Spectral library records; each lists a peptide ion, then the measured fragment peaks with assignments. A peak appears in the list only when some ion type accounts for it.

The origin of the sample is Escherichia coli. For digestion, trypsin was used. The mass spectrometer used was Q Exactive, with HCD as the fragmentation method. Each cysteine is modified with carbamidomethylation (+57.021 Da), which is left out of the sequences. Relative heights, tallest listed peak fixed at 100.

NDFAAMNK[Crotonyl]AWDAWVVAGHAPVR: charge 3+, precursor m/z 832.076
{104.053, 10} M immonium; {110.072, 43} H immonium; {120.081, 100} F immonium;
{159.092, 15} W immonium; {175.119, 11} y1; {202.082, 9} a2;
{228.134, 14} int(VAG); {230.077, 29} b2; {311.172, 15} int(NK[Crotonyl]);
{371.240, 12} y3; {377.146, 29} b3; {442.278, 10} y4;
{636.359, 14} y6; {707.396, 18} y7; {806.465, 20} y8;
{905.536, 14} y9; {1091.607, 9} y10; {1162.650, 9} y11;
{1463.761, 9} y13
Reliability: 99%

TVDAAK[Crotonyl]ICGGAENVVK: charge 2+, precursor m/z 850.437
{129.102, 19} y1-18; {130.086, 13} y1-17; {147.113, 24} y1;
{173.129, 60} a2; {186.087, 13} int(GGA); {201.124, 27} b2;
{246.181, 24} y2; {258.109, 9} int(DAA); {268.166, 14} int(AK[Crotonyl]);
{316.150, 35} b3; {339.202, 22} int(AAK[Crotonyl]); {345.249, 9} y3;
{369.177, 9} b4-18; {387.188, 16} b4; {440.214, 22} b5-18;
{454.230, 24} int(DAAK[Crotonyl]); {458.224, 10} b5; {459.292, 16} y4;
{588.341, 11} y5; {636.331, 18} b6-18; {654.342, 11} b6;
{716.388, 9} y7; {773.416, 33} y8; {933.446, 100} y9;
{1046.529, 73} y10; {1242.656, 26} y11
Reliability: 99%

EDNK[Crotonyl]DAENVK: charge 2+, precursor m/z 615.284
{102.055, 18} a1; {129.103, 26} y1-18; {130.087, 22} y1-17;
{147.113, 45} y1; {217.082, 8} a2; {227.066, 15} b2-18;
{245.076, 8} b2; {246.181, 22} y2; {311.172, 9} int(NK[Crotonyl]);
{312.156, 4} int(K[Crotonyl]D); {315.130, 7} int(AEN); {341.110, 12} b3-18;
{343.199, 7} y3-17; {360.224, 25} y3; {430.157, 10} int(DAEN);
{436.230, 8} y7^2; {471.256, 8} y4-18; {489.267, 19} y4;
{537.233, 22} b4-18; {560.305, 57} y5; {652.258, 4} b5-18;
{657.316, 8} y6-18; {675.331, 100} y6; {871.457, 19} y7;
{985.490, 11} y8
Reliability: 99%

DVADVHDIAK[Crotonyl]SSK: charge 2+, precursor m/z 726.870
{110.072, 38} H immonium; {129.102, 49} y1-18; {130.087, 16} y1-17;
{147.113, 27} y1; {187.108, 100} a2; {215.103, 80} b2;
{234.145, 21} y2; {237.136, 8} int(VH); {253.093, 14} int(HD);
{286.140, 21} b3; {321.177, 33} y3; {352.161, 8} int(DVH);
{401.167, 53} b4; {477.257, 50} y8^2; {500.237, 7} b5;
{517.299, 19} y4; {526.791, 16} y9^2; {584.305, 16} y10^2;
{588.336, 25} y5; {619.823, 26} y11^2; {637.298, 9} b6;
{669.359, 10} y12^2; {701.420, 24} y6; {718.360, 8} prec-17^2;
{752.323, 17} b7; {816.446, 53} y7; {865.411, 13} b8;
{936.440, 8} b9; {953.505, 60} y8; {1052.573, 12} y9;
{1167.601, 13} y10; {1238.638, 12} y11
Reliability: 99%